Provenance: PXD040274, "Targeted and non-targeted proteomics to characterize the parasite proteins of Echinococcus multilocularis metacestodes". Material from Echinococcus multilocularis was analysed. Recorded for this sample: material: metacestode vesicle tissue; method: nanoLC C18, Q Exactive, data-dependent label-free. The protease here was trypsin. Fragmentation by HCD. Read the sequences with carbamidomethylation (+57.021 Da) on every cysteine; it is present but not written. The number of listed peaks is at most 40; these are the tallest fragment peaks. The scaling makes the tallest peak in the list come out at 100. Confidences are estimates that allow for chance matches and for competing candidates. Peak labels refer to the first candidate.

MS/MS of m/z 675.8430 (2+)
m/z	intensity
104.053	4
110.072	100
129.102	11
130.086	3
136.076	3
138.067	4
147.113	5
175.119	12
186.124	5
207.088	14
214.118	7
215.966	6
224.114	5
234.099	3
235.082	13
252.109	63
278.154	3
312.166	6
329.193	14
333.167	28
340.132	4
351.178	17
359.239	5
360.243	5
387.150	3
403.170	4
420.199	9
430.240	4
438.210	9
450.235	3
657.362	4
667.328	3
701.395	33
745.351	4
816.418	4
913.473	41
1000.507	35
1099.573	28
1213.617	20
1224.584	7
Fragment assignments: y1 (175.119); y3 (329.193); y4 (430.240); y7 (701.395); y8 (816.418); y9 (913.473); y10 (1000.507); y11 (1099.573); y12 (1213.617); b2 (252.109); b3 (351.178); b4 (438.210); y3-NH3 (312.166); b2-H2O (234.099); b2-NH3 (235.082); b3-H2O (333.167); b4-H2O (420.199); a2 (224.114); parent-NH3(2+) (667.328); internal-NV-CO (186.124); internal-NV (214.118); imm(H) (110.072)
Matches:
  HNVSPDGTLTPGR: secure, 99%
Mods: none
Elemental formula: C56H91N19O20
Theoretical neutral mass: 1349.6688 Da
Mass error: +2.0 ppm
Explained intensity: 83%
Source protein: Citrate transport protein (EmuJ_000902600, A0A068YA31)
Protein positions: 97-109
Organism: Echinococcus multilocularis
Neutral mass: 1349.671 Da
Order not fixed by the main ion series: G7-L9, P11-G12